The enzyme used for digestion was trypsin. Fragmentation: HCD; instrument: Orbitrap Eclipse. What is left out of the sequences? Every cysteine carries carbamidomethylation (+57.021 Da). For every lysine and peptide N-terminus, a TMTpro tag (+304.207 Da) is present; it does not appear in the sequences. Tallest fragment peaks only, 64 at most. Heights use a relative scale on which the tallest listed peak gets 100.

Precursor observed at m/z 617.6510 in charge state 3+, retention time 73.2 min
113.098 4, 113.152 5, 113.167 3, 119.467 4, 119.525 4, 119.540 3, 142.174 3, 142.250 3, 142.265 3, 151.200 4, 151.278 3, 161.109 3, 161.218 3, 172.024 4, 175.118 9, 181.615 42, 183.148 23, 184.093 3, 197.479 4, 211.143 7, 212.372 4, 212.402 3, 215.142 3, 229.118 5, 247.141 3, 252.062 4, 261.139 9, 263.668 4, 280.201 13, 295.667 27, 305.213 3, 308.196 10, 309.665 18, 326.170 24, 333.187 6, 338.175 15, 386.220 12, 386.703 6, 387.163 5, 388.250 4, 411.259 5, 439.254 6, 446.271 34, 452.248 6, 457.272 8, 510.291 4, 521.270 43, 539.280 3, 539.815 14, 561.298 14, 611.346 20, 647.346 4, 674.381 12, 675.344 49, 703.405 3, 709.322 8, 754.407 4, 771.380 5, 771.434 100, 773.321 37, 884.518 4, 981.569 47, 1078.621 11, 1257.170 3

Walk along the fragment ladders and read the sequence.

The precursor is at m/z 617.6510, its charge is 3+, and its neutral mass is 1849.931 Da.

y series, C-terminal end first, starting from the mass of water plus a proton (19.018):
y1 175.118: +156.100 = R
y3 333.187: +158.069 = a gap consistent with A + S, or G + T
y4 446.271: +113.084 = L/I
y5 561.298: +115.027 = D
y6 674.381: +113.083 = L/I
y7 771.434: +97.053 = P
y8 884.518: +113.084 = L/I
y9 981.569: +97.051 = P
y10 1078.621: +97.052 = P
Intact peptide (MH+) less the final y ion: 772.32 = a gap, left open

Stepping through the b ions from the N-terminus, beginning from a proton (1.007):
b1 452.248: +451.241 = M(+15.99) with the terminal +304.21
b? 773.321: +321.073 = a gap, left open

Partial sequence: M[+15.9949]<321.073>PPLPLDL<158.069>R. L = Leu or Ile.

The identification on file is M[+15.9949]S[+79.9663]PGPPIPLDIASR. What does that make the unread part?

321.073 Da is S[+79.9663]PG, whose residues add up to 321.073.
158.069 Da is AS, whose residues add up to 158.069.
Its calculated mass is 1849.933 Da, and the precursor gives 1849.931.

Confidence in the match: 0.99
Marked peaks: 771.434 is y7, 675.344 is b4-H3PO4, 981.569 is y9, 521.270 is b2-H3PO4, 773.321 is b4, 446.271 is y4, 326.170 is internal PLD, 183.148 is internal PI-CO, 561.298 is y5, 539.815 is y10^2+, 674.381 is y6, 386.220 is y7^2+, 1078.621 is y10, 308.196 is internal PPI, 175.118 is y1, 709.322 is b4-CH4SO, 211.143 is internal PI, 452.248 is b1, 439.254 is internal IPLD, 333.187 is y3, 229.118 is internal LD, 510.291 is internal PLDIA, 884.518 is y8, 754.407 is y7-NH3, 305.213 is tag ion